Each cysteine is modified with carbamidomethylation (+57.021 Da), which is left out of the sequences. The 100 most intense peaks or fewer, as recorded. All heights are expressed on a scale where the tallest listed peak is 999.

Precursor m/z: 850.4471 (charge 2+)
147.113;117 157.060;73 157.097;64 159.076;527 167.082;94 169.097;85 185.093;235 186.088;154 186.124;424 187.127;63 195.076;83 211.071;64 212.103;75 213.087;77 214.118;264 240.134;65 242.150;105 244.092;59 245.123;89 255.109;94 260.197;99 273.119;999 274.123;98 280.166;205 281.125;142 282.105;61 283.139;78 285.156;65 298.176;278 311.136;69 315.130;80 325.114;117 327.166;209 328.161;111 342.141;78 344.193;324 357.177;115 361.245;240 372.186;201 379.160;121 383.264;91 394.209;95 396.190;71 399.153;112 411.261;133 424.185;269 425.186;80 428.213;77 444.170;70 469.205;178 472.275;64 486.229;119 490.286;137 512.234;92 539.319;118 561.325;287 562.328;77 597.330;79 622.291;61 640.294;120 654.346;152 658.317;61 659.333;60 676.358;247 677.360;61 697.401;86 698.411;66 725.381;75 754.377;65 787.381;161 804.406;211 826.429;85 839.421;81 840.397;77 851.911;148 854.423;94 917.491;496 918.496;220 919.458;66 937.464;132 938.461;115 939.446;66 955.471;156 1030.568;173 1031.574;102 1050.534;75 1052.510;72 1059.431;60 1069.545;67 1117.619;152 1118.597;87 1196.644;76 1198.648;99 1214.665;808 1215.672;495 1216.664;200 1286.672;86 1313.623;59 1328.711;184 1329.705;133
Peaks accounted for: [(147.113, "y1"), (260.197, "y2"), (361.245, "y3"), (490.286, "y4"), (561.325, "y5"), (676.358, "y6"), (804.406, "y7"), (917.491, "y8"), (1030.568, "y9"), (1117.619, "y10"), (1214.665, "y11"), (1328.711, "y12"), (159.076, "b2"), (273.119, "b3"), (372.186, "b4"), (486.229, "b5"), (472.275, "y4-18"), (659.333, "y6-17"), (787.381, "y7-17"), (1196.644, "y11-18"), (255.109, "b3-18"), (469.205, "b5-17"), (245.123, "a3"), (344.193, "a4"), (157.097, "PS-28 internal"), (167.082, "PS-18 internal"), (185.093, "PS internal"), (186.088, "AN internal"), (186.124, "NV-28 internal"), (212.103, "NP internal"), (214.118, "NV internal"), (242.150, "LQ internal"), (244.092, "QD internal"), (280.166, "PSI-18 internal"), (285.156, "ANV internal"), (298.176, "PSI internal"), (315.130, "QDA internal"), (328.161, "NVN internal"), (357.177, "LQD internal"), (411.261, "PSIL internal"), (428.213, "LQDA internal"), (444.170, "QDAE internal"), (539.319, "PSILQ internal"), (654.346, "PSILQD internal"), (187.127, "NV-28 internal+i"), (274.123, "b3+i"), (562.328, "y5+i"), (677.360, "y6+i"), (918.496, "y8+i"), (1031.574, "y9+i"), (1215.672, "y11+i"), (1329.705, "y12+i")]
Best candidate: SANVNPSILQDAETIK (confidence 0.99)
Mods: none
Chemical formula: C72H122N20O27
Theoretical neutral mass: 1698.8788 Da
Mass error: +0.5 ppm
Bond coverage: 14 of 15
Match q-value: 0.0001
Taxon: Madurella mycetomatis
Measured neutral mass: 1698.880 Da

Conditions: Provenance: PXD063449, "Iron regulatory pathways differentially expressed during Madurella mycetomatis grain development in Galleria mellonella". Origin (species): Madurella mycetomatis. Sample conditions: strain: MM55; material: mycelia; treatment: iron limitation; time: 7 days; medium: iron-deplete yeast nitrogen base with glucose and glutamine, pH 6.5; extract: SDS lysate, FASP tryptic digest. Proteins were subjected to digestion with trypsin. Precursors were fragmented using HCD; instrument: Q Exactive.